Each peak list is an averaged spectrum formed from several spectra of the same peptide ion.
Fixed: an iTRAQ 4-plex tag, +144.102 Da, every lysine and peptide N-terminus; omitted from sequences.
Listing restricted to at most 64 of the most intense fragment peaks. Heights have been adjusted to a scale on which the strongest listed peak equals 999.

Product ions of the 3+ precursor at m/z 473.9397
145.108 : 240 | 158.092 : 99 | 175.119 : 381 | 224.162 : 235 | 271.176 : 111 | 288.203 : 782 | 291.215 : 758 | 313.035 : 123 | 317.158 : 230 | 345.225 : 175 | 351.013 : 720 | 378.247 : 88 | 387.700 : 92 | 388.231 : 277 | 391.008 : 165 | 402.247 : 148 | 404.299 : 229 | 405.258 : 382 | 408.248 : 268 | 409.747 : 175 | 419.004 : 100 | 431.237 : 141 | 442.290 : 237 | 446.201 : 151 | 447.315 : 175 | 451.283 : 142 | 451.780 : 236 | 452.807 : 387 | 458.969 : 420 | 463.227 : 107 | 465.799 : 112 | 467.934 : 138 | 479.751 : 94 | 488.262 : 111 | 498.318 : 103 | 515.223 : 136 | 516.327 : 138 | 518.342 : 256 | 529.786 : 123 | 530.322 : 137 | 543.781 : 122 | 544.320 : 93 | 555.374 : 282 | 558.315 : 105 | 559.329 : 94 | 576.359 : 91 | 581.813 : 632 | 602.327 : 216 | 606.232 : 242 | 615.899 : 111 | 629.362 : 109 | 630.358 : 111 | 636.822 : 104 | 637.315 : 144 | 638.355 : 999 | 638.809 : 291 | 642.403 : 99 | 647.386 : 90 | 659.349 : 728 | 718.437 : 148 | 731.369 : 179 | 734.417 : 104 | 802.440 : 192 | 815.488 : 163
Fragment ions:
* 145.108 = cleaved tag
* 158.092 = y1-NH3
* 175.119 = y1
* 224.162 = y2++
* 345.225 = b2
* 409.747 = y5++
* 447.315 = y2
* 467.934 = precursor-H2O+++
* 529.786 = y7-NH3++
* 559.329 = y3-NH3
* 576.359 = y3
* 581.813 = y8++
* 602.327 = b4
* 731.369 = b5
Top hit: LSQEEIEKR, 0.99
Elemental formula: C55[13C]6H106N16[15N]2O20; Calculated monoisotopic mass: 1418.7973 Da; Explained intensity: 20%; Stretches of unproven order: Q3-E4

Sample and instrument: Organism of origin: Plasmodium falciparum. Fragmentation method: HCD.